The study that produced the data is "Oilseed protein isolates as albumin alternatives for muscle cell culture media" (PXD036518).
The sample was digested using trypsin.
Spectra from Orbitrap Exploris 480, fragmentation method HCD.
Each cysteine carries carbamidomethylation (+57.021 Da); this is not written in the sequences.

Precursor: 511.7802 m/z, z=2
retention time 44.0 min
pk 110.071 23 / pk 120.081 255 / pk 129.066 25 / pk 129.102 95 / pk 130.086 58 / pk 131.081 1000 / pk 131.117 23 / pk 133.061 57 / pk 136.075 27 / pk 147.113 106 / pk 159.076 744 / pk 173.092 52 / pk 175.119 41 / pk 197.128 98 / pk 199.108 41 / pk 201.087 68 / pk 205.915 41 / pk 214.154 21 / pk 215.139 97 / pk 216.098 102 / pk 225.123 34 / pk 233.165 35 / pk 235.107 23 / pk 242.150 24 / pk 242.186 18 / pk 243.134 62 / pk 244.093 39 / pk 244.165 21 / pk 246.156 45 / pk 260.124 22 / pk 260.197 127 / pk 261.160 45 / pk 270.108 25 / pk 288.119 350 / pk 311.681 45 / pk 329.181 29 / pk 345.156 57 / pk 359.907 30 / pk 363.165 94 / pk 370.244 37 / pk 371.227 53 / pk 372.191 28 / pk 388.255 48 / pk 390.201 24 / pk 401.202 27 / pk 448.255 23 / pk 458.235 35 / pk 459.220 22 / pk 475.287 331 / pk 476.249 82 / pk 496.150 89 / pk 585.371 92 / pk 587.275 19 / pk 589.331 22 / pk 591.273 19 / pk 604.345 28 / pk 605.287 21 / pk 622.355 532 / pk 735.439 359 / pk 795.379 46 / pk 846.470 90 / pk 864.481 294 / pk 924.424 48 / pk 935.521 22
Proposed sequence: SAELFSQIK - 99%
Mods: none
Theoretical neutral mass: 1021.5444 Da
Explained intensity: 85%
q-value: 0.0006
Order not fixed by the main ion series: none
Peak annotations: 120.081 Imm-F, 129.102 y1-H2O, 130.086 y1-NH3, 131.081 a2, 147.113 y1, 159.076 b2, 173.092 int(AE-CO), 201.087 int(AE), 214.154 int(QI-CO), 215.139 int(EL-CO), 216.098 int(SQ), 225.123 int(EL-H2O), 233.165 int(LF-CO), 235.107 int(FS), 242.150 int(QI), 242.186 y2-H2O, 243.134 int(EL), 260.124 a3, 260.197 y2, 261.160 int(LF), 270.108 b3-H2O, 288.119 b3, 311.681 y5²⁺, 329.181 int(SQI), 345.156 int(FSQ-H2O), 363.165 int(FSQ), 370.244 y3-H2O, 371.227 y3-NH3, 372.191 int(ELF-H2O), 388.255 y3, 390.201 int(ELF), 401.202 b4, 475.287 y4, 476.249 int(LFSQ), 604.345 y5-H2O, 622.355 y5, 735.439 y6, 846.470 y7-H2O, 864.481 y7, 935.521 y8